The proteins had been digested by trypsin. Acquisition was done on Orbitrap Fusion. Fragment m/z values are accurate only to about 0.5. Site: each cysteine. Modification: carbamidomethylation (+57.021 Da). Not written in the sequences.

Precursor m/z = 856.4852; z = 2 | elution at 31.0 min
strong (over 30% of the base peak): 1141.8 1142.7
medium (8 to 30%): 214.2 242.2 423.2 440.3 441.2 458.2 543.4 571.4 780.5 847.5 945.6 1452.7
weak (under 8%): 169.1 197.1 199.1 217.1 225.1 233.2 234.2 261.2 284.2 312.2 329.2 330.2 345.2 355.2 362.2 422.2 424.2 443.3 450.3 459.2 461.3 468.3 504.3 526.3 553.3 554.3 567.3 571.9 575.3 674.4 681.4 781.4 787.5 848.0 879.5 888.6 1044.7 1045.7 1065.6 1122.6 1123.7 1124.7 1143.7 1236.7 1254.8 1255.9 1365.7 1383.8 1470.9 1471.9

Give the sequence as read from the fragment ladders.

The precursor's neutral mass is 1710.956 Da, given m/z 856.4852 and charge 2+.

Take water plus a proton (19.018) as the start and read the y series from the C-terminus:
y2 234.2: +215.2 = maybe K/Q + S, or N + T; order not shown
y3 362.2: +128.0 = K/Q
y4 461.3: +99.1 = V
y5 575.3: +114.0 = N
y6 674.4: +99.1 = V
y7 787.5: +113.1 = L/I
y8 888.6: +101.1 = T
y9 945.6: +57.0 = G
y10 1044.7: +99.1 = V
y11 1141.8: +97.1 = P
y12 1254.8: +113.0 = L/I
y13 1383.8: +129.0 = E
y14 1470.9: +87.1 = S
Gap between the last y ion and the whole peptide (MH+): 241.1 = maybe K/Q + L/I; order not shown

With a proton (1.007) as the starting point, the b ladder from the N-terminus reads:
b2 242.2: +241.2 = maybe K/Q + L/I; order not shown
b3 329.2: +87.0 = S
b4 458.2: +129.0 = E
b5 571.4: +113.2 = L/I

That gives [gap 241.2]SELPVGTLVNV(K/Q)[gap 215.2]; these steps do not settle the rest. L = Leu or Ile.

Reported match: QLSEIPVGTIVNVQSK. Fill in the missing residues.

Gap 241.2 -> QL (241.143)
Gap 215.2 -> SK (215.127)
Its calculated mass is 1710.952 Da, and the precursor gives 1710.956.

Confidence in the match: 99%
Interpreted peaks:
mz,ion
214.2,a2
217.1,y2-NH3
225.1,b2-NH3
234.2,y2
242.2,b2
312.2,b3-NH3
329.2,b3
345.2,y3-NH3
362.2,y3
440.3,b4-H2O
443.3,y4-H2O
458.2,b4
459.2,b4 isotope
461.3,y4
543.4,a5
553.3,b5-H2O
571.4,b5
575.3,y5
674.4,y6
787.5,y7
847.5,precursor-H2O 2+
888.6,y8
945.6,y9
1044.7,y10
1045.7,y10 isotope
1124.7,y11-NH3
1141.8,y11
1142.7,y11 isotope
1236.7,y12-H2O
1254.8,y12
1255.9,y12 isotope
1383.8,y13
1470.9,y14
1471.9,y14 isotope